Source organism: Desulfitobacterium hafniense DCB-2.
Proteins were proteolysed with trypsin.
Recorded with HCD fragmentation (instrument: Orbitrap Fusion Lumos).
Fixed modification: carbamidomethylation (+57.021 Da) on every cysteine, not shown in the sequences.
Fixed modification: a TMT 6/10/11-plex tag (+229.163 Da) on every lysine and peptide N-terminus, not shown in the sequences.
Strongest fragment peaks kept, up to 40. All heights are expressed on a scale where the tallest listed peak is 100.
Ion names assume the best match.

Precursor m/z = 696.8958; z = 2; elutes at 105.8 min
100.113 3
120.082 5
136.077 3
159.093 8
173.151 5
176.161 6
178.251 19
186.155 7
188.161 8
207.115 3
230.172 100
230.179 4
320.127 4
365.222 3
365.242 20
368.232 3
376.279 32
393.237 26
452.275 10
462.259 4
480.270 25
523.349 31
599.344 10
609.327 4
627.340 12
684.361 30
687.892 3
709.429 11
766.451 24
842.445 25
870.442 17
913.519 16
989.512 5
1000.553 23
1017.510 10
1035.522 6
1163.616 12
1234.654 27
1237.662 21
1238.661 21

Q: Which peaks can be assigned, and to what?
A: 120.082 [immonium F], 136.077 [immonium Y], 159.093 [immonium W], 230.172 [intact tag], 365.242 [a1], 376.279 [y1], 393.237 [b1], 452.275 [a2], 462.259 [b2-18], 480.270 [b2], 523.349 [y2], 599.344 [a3], 609.327 [b3-18], 627.340 [b3], 684.361 [b4], 687.892 [parent-18^2+], 709.429 [y3], 766.451 [y4], 842.445 [a5], 870.442 [b5], 913.519 [y5], 989.512 [a6], 1000.553 [y6], 1017.510 [b6]

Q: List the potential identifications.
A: YSFGWFK [99%]

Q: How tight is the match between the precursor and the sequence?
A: m/z (calc) = 696.8895; error = +9.1 ppm.

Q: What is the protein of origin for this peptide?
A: Superfamily I DNA/RNA helicase (Dhaf_0634, B8FV53), residues 974 to 980.